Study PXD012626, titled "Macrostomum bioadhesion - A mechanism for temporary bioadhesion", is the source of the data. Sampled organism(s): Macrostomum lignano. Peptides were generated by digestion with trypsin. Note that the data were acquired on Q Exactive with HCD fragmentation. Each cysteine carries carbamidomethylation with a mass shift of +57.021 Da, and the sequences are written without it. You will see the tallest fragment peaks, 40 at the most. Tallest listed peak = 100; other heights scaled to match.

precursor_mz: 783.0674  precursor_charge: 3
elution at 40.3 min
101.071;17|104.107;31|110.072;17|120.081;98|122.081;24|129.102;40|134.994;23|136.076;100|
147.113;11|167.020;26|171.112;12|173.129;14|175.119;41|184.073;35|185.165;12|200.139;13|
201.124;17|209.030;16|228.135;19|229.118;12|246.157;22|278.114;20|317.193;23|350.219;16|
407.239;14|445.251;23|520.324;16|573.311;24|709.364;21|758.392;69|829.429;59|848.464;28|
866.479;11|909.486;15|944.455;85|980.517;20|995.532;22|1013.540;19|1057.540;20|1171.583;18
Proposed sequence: IVHGISGTTFYNLDAGQQQAAR (high)
Elemental formula: C102H159N31O33 | Calculated mass: 2346.1717 Da | Bonds covered: 15 of 21 | Neutral mass: 2346.180 Da | Residues the ladder does not order: I1-H3, S6-T9, G16-Q17
What each peak is: immonium Q (101.071); immonium H (110.072); immonium F (120.081); immonium Y (136.076); internal GI (171.112); internal IS-CO (173.129); y1 (175.119); a2 (185.165); internal NL-CO (200.139); internal IS (201.124); internal NL (228.135); internal LD (229.118); y2 (246.157); internal YN (278.114); y3 (317.193); b3 (350.219); b4 (407.239); y4 (445.251); b5 (520.324); y5 (573.311); y7 (758.392); y8 (829.429); b9-H2O (848.464); b9 (866.479); y9 (944.455); b10-H2O (995.532); b10 (1013.540); y10 (1057.540); y11 (1171.583)